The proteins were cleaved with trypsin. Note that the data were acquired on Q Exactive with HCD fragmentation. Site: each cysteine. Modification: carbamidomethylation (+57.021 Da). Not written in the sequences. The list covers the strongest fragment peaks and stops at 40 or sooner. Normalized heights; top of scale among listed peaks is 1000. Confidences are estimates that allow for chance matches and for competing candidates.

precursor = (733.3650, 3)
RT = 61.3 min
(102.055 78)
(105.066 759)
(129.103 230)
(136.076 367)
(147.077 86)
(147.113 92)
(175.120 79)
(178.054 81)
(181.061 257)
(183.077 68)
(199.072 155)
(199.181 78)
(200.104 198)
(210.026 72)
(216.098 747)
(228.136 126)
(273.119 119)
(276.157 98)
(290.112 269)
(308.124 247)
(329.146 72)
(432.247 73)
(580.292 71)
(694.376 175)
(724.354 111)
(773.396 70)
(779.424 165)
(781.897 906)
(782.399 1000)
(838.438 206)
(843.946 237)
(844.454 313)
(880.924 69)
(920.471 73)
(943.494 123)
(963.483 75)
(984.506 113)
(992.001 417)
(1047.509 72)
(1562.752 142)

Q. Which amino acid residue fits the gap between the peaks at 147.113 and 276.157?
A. It works out to 129.044, which fits glutamate (E) (residue mass 129.043).

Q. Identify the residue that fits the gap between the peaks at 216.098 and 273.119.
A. Between the peaks lies a gap of 57.021, matching glycine (G), for which the residue mass is 57.021.

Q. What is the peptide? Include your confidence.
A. SQGSYIPSEHKFLYEGVEK
Confidence: secure, 99%

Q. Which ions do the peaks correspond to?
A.
- y1, 147.113
- y2, 276.157
- y4, 432.247
- y6, 724.354
- y8, 984.506
- y13²⁺, 781.897
- y14²⁺, 838.438
- y16²⁺, 963.483
- y17²⁺, 992.001
- b2, 216.098
- b3, 273.119
- y1-H2O, 129.103
- y18-NH3²⁺, 1047.509
- b2-NH3, 199.072
- internal GSY-H2O, 290.112
- internal GSY, 308.124
- imm. E, 102.055
- imm. Y, 136.076
- y13²⁺ M+1, 782.399

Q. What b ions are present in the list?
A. b2 and b3.